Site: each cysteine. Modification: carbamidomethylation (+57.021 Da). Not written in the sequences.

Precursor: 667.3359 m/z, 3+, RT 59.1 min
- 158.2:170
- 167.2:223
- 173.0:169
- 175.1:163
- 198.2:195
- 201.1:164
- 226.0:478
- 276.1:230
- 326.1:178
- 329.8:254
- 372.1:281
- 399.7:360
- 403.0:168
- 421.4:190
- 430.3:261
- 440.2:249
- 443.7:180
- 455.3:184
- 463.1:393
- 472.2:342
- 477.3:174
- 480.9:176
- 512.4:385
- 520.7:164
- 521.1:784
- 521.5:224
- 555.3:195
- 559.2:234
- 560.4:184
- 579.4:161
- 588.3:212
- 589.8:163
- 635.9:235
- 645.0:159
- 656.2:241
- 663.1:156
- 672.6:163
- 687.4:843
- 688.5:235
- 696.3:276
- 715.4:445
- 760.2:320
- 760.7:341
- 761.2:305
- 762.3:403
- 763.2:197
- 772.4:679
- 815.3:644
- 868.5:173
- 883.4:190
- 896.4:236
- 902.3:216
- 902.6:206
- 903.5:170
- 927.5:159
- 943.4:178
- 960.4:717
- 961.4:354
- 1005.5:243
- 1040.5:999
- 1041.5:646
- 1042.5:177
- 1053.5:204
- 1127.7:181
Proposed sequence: M[Oxidation]RGQVGDLSPQQQEALAR
ID confidence: 0.99
Monoisotopic mass: 1998.9905 Da; Explained intensity: 38%; Backbone bonds with an ion: 9 of 17; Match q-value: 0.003; Source protein: SEC14-like protein 4 (Sec14l4, Q8R0F9); Protein positions: 1-18; Protein's organism: Mus musculus; Observed mass: 1998.986 Da; Residues the ladder does not order: M1-V5, G6-D7, L8-S9, A15-A17
Fragment matches: 175.1 y1, 276.1 a2, 430.3 y4, 480.9 b9(2+), 521.1 y9(2+), 559.2 y5, 588.3 b5, 687.4 y6, 688.5 y6+i, 760.2 b7, 815.3 y7, 943.4 y8, 960.4 b9, 961.4 b9+i, 1040.5 y9, 1041.5 y9+i

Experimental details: Taxonomy: Mus musculus. Protein cleavage by trypsin. MS2 resolution: low (0.5 m/z tolerance).